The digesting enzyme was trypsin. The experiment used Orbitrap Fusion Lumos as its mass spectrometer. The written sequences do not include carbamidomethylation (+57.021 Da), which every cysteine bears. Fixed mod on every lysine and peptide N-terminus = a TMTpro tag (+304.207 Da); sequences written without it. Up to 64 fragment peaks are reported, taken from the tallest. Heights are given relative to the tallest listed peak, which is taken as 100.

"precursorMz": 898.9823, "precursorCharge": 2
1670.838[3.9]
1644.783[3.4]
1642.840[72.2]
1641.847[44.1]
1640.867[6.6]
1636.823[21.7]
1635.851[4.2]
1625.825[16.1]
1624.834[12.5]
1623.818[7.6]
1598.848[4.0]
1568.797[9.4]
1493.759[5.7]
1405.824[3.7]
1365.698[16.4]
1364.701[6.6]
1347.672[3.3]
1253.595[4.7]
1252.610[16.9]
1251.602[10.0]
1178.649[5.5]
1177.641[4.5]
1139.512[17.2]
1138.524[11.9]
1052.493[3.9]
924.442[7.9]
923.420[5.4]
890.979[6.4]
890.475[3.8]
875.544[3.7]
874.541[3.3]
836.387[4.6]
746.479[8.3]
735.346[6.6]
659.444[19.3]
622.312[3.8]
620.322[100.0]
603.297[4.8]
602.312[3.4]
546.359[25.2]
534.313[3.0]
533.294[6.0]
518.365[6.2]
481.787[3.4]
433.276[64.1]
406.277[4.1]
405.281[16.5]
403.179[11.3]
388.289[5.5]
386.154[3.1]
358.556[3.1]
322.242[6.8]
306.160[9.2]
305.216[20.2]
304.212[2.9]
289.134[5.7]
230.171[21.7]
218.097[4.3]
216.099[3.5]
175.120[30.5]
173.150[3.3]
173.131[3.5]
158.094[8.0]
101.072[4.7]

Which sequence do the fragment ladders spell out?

Precursor record: m/z 898.9823 | charge 2+ | neutral mass 1795.950 Da.

y-ion series, C-terminus onward, starting at 19.018 (water plus a proton):
y1 175.120: +156.102 = R
y2 306.160: +131.040 = M
y4 533.294: +227.134 = possibly A + R, or L/I + N, or Q + V
y5 620.322: +87.028 = S
y6 735.346: +115.024 = D
y7 836.387: +101.041 = T
y8 923.420: +87.033 = S
y10 1138.524: +215.104 = possibly N + T, or Q + S
y11 1251.602: +113.078 = L/I
y12 1364.701: +113.099 = L/I
Interval from the last y ion to the full peptide (MH+): 432.26 = Q with the terminal +304.21

b ladder, read from the N-terminal end, beginning with a proton (1.007):
b1 433.276: +432.269 = Q with the terminal +304.21
b2 546.359: +113.083 = L/I
b3 659.444: +113.085 = L/I
b4 746.479: +87.035 = S
b5 874.541: +128.062 = Q
b ion 1177.641: +303.100 = a gap, left open

So far the sequence reads QLLSQSTDS<gap 227.134>MR, with masses in place of the unread parts. L stands for leucine or isoleucine, which have the same mass.

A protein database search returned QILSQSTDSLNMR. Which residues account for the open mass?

- LN: calculated 227.127, observed 227.134
Its calculated mass is 1795.942 Da, and the precursor gives 1795.950.

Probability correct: 99%
Fragment annotation:
mz,ion
175.120,y1
306.160,y2
533.294,y4
620.322,y5
735.346,y6
836.387,y7
923.420,y8
1138.524,y10
1251.602,y11
1364.701,y12
433.276,b1
546.359,b2
659.444,b3
746.479,b4
874.541,b5
1177.641,b8
158.094,y1-NH3
289.134,y2-NH3
403.179,y3-NH3
602.312,y5-H2O
603.297,y5-NH3
1347.672,y12-NH3
405.281,a1
518.365,a2
890.475,precursor-NH3 2+
216.099,internal SQ
101.072,immonium Q
305.216,whole tag
890.979,precursor-NH3 2+ 13C
1178.649,b8 13C